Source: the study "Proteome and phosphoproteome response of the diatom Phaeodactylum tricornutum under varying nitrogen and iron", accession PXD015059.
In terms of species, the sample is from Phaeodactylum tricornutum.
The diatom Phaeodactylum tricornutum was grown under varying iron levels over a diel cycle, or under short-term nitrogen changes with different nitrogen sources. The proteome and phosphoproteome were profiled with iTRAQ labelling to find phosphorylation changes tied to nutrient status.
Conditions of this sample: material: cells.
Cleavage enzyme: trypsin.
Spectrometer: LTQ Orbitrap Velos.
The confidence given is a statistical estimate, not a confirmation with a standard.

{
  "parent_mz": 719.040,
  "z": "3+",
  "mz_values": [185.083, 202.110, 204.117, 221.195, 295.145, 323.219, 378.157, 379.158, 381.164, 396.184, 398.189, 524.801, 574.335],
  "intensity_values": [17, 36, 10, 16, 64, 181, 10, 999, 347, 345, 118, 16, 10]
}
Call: [iTRAQ8plex]-GSITSVQAVYVPADDLTD (confidence 0.60)
Marked peaks: none made